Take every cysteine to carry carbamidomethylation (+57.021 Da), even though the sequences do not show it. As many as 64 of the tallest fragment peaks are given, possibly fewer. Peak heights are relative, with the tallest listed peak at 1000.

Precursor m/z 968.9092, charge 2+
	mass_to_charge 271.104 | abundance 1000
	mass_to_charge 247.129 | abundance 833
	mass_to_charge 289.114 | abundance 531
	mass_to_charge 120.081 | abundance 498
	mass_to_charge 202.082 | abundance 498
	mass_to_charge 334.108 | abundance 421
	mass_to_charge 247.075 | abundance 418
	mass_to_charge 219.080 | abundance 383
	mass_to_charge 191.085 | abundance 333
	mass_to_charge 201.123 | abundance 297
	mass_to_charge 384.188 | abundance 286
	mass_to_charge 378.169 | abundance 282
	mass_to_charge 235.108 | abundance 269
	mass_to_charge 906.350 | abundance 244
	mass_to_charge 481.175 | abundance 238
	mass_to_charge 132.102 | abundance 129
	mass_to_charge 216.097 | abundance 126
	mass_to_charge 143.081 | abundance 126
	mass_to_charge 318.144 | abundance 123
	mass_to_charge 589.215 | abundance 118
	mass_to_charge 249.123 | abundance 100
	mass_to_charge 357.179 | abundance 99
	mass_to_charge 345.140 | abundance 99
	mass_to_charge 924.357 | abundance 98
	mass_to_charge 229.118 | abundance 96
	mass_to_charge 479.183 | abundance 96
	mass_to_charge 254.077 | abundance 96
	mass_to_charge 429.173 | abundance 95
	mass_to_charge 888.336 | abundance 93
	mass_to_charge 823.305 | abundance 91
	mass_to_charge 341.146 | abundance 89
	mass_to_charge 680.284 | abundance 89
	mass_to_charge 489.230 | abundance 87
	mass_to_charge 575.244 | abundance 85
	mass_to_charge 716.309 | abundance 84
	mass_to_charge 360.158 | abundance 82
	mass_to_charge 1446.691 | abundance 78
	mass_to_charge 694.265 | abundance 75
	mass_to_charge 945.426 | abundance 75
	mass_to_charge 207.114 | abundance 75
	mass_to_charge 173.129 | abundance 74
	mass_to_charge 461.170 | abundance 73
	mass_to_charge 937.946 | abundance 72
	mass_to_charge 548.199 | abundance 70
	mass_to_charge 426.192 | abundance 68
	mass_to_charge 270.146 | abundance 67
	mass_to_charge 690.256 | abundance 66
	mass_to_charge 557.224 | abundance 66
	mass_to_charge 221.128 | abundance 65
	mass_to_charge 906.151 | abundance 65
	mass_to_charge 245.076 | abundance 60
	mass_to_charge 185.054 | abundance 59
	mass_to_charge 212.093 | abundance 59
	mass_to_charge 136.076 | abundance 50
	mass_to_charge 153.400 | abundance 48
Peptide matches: {"SNSISFDESQETFSMDL": "90%"}
Error: -0.3 ppm | Intensity explained: 74% | Bond coverage: 6 of 16 | Measured neutral mass: 1935.804 Da
Labelled peaks:
	mass_to_charge 271.104 | abundance 1000 | ann b_3-H2O
	mass_to_charge 247.129 | abundance 833 | ann y_2
	mass_to_charge 289.114 | abundance 531 | ann b_3
	mass_to_charge 120.081 | abundance 498 | ann F immonium
	mass_to_charge 202.082 | abundance 498 | ann b_2
	mass_to_charge 334.108 | abundance 421 | ann internal SMD
	mass_to_charge 247.075 | abundance 418 | ann internal MD
	mass_to_charge 219.080 | abundance 383 | ann internal SM
	mass_to_charge 191.085 | abundance 333 | ann internal SM-CO
	mass_to_charge 201.123 | abundance 297 | ann internal SI
	mass_to_charge 384.188 | abundance 286 | ann b_4-H2O
	mass_to_charge 378.169 | abundance 282 | ann y_3
	mass_to_charge 235.108 | abundance 269 | ann internal SF
	mass_to_charge 906.350 | abundance 244 | ann ?
	mass_to_charge 481.175 | abundance 238 | ann internal FSMD
	mass_to_charge 132.102 | abundance 129 | ann y_1
	mass_to_charge 216.097 | abundance 126 | ann internal SQ
	mass_to_charge 143.081 | abundance 126 | ann ?
	mass_to_charge 318.144 | abundance 123 | ann ?
	mass_to_charge 589.215 | abundance 118 | ann ?
	mass_to_charge 249.123 | abundance 100 | ann internal TF
	mass_to_charge 357.179 | abundance 99 | ann ?
	mass_to_charge 345.140 | abundance 99 | ann internal ESQ
	mass_to_charge 924.357 | abundance 98 | ann ?
	mass_to_charge 229.118 | abundance 96 | ann y_2-H2O
	mass_to_charge 479.183 | abundance 96 | ann ?
	mass_to_charge 254.077 | abundance 96 | ann ?
	mass_to_charge 429.173 | abundance 95 | ann ?
	mass_to_charge 888.336 | abundance 93 | ann ?
	mass_to_charge 823.305 | abundance 91 | ann ?
	mass_to_charge 341.146 | abundance 89 | ann ?
	mass_to_charge 680.284 | abundance 89 | ann ?
	mass_to_charge 489.230 | abundance 87 | ann b_5
	mass_to_charge 575.244 | abundance 85 | ann ?
	mass_to_charge 716.309 | abundance 84 | ann ?
	mass_to_charge 360.158 | abundance 82 | ann y_3-H2O
	mass_to_charge 1446.691 | abundance 78 | ann ?
	mass_to_charge 694.265 | abundance 75 | ann ?
	mass_to_charge 945.426 | abundance 75 | ann ?
	mass_to_charge 207.114 | abundance 75 | ann internal SF-CO
	mass_to_charge 173.129 | abundance 74 | ann internal SI-CO
	mass_to_charge 461.170 | abundance 73 | ann ?
	mass_to_charge 937.946 | abundance 72 | ann ?
	mass_to_charge 548.199 | abundance 70 | ann ?
	mass_to_charge 426.192 | abundance 68 | ann ?
	mass_to_charge 270.146 | abundance 67 | ann ?
	mass_to_charge 690.256 | abundance 66 | ann ?
	mass_to_charge 557.224 | abundance 66 | ann ?
	mass_to_charge 221.128 | abundance 65 | ann internal TF-CO
	mass_to_charge 906.151 | abundance 65 | ann ?
	mass_to_charge 245.076 | abundance 60 | ann internal DE
	mass_to_charge 185.054 | abundance 59 | ann b_2-NH3
	mass_to_charge 212.093 | abundance 59 | ann ?
	mass_to_charge 136.076 | abundance 50 | ann ?
	mass_to_charge 153.400 | abundance 48 | ann ?

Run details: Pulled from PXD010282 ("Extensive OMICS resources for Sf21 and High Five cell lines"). The study's record names Spodoptera frugiperda and Trichoplusia ni. Enzyme used for proteolysis: trypsin. The software merged each recognised isotope cluster into one peak at charge 1.